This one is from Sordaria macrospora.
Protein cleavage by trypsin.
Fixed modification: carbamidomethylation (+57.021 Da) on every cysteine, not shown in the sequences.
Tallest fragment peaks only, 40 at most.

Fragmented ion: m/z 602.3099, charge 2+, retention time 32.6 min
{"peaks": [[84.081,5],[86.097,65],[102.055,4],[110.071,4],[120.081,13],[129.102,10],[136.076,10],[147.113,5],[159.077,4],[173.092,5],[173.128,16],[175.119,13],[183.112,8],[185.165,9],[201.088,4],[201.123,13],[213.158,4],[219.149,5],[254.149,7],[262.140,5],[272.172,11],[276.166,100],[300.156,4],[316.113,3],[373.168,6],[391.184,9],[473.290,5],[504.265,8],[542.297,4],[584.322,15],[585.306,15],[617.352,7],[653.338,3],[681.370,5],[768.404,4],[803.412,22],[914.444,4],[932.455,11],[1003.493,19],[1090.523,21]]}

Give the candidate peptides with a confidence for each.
{"ISAEGELIEDK": 0.99}

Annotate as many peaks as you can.
m/z 84.081: immonium K-NH3
m/z 86.097: immonium L/I
m/z 102.055: immonium E
m/z 129.102: y1-H2O
m/z 147.113: y1
m/z 159.077: SA internal
m/z 173.092: AE-CO internal
m/z 173.128: a2
m/z 183.112: b2-H2O
m/z 201.088: AE internal
m/z 201.123: b2
m/z 254.149: b3-H2O
m/z 262.140: y2
m/z 300.156: GEL internal
m/z 316.113: EGE internal
m/z 373.168: y3-H2O
m/z 391.184: y3
m/z 504.265: y4
m/z 617.352: y5
m/z 803.412: y7
m/z 914.444: y8-H2O
m/z 932.455: y8
m/z 1003.493: y9
m/z 1090.523: y10

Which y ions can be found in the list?
y1, y2, y3, y4, y5, y7, y8, y9 and y10.